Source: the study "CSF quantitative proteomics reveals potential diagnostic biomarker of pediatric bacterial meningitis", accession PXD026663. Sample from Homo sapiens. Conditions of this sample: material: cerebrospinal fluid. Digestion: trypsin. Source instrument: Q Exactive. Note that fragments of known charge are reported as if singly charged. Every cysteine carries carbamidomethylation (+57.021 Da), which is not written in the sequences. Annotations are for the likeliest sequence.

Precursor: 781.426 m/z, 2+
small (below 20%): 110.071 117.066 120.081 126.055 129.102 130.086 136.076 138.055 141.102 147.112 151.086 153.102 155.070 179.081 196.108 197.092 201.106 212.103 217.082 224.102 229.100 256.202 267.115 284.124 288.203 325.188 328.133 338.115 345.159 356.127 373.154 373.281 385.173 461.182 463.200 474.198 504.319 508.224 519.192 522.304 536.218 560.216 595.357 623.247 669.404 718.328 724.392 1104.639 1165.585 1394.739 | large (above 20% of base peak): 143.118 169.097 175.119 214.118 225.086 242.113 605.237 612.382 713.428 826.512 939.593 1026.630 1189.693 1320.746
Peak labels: {"117.066": "a2", "136.076": "imm Y", "175.119": "y1", "201.106": "int. PM-28", "212.103": "int. PN", "214.118": "a3", "224.102": "b3-18", "229.100": "int. PM", "242.113": "b3", "288.203": "y2", "325.188": "int. PNI", "345.159": "a4", "373.154": "b4", "508.224": "a5", "536.218": "b5", "595.357": "y10^2", "605.237": "b6-18", "612.382": "y5", "623.247": "b6", "713.428": "y6", "718.328": "b7-18", "826.512": "y7", "939.593": "y8", "1026.630": "y9", "1189.693": "y10", "1320.746": "y11"}
Potential peptides:
  GSPMYSIITPNILR (prob. 99%)
Theoretical neutral mass: 1560.8334 Da
Share of listed intensity explained: 68%
Backbone bonds with an ion: 9 of 13
Protein: Complement C3 (C3, P01024)
Protein positions: 22-35
Observed mass: 1560.837 Da
Specificity: one end was not made by the enzyme
Order not shown by the fragments: G1-P3, P10-I12